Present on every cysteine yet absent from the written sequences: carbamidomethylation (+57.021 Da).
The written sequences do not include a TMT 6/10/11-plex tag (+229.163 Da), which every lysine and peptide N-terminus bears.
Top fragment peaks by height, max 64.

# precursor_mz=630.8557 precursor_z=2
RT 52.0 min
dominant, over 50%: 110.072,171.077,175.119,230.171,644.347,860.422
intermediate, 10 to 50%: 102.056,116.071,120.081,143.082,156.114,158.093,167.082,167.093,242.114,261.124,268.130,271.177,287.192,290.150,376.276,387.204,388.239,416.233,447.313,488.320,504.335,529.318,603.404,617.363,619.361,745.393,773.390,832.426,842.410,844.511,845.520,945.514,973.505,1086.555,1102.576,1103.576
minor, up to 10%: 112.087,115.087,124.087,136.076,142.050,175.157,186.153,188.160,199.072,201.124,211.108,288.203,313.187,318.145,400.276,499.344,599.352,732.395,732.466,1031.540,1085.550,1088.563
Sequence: GELDESLLR (confident)
Mods: only the fixed ones
Elemental formula: C51[13C]4H94N13[15N]O19
Calculated mass: 1259.6924 Da
Precursor error: +3.5 ppm
Explained intensity: 48%
Precursor neutral mass: 1259.697 Da
Order not shown by the fragments: none
Peak annotations:
m/z 230.171: whole tag
m/z 175.119: y_1
m/z 644.347: b_4
m/z 860.422: b_6
m/z 617.363: y_5
m/z 773.390: b_5
m/z 416.233: b_2
m/z 488.320: y_4
m/z 158.093: y_1-NH3
m/z 271.177: y_2-NH3
m/z 842.410: b_6-H2O
m/z 102.056: Imm-E
m/z 832.426: a_6
m/z 529.318: b_3
m/z 287.192: b_1
m/z 945.514: a_7
m/z 973.505: b_7
m/z 388.239: a_2
m/z 745.393: a_5
m/z 288.203: y_2
m/z 112.087: Imm-R-NH3
m/z 732.395: y_6
m/z 599.352: y_5-H2O

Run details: Sample species: Mus musculus. Experimental condition: material: skeletal muscle. Digestion: trypsin. Spectrometer: Q Exactive HF.